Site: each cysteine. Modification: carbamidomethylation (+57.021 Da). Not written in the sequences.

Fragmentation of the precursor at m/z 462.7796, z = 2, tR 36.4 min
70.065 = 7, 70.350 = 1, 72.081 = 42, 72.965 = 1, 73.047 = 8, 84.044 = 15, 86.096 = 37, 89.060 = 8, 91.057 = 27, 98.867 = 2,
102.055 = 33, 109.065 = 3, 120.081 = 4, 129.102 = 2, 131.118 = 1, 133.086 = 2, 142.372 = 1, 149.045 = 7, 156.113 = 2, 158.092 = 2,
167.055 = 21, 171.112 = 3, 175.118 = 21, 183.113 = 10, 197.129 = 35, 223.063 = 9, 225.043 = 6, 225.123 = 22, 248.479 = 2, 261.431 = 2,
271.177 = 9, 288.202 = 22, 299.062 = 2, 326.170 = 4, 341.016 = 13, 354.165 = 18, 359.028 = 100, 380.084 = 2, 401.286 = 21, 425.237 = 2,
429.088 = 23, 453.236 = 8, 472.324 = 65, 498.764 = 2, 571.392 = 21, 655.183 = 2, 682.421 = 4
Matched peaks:
175.118,y1
288.202,y2
401.286,y3
472.324,y4
571.392,y5
225.123,b2
354.165,b3
453.236,b4
158.092,y1-17
271.177,y2-17
682.421,y6-18
84.044,a1
197.129,a2
326.170,a3
425.237,a4
171.112,internal VA
72.081,imm. V
86.096,imm. L/I
102.055,imm. E
Candidate: (-17.03)-QLEVALLR
Posterior probability: 0.99
Modifications: cyclisation to pyroglutamate on the N-terminus | Molecular formula: C42H73N11O12 | Calculated mass: 923.5440 Da | Precursor error: +0.7 ppm | Explained intensity: 59% | Cleavages seen: 6 of 7 | Neutral mass: 923.545 Da

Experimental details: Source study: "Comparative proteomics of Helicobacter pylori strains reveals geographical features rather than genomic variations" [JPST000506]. The sample: organism: Helicobacter pylori. Proteolysis was carried out with trypsin.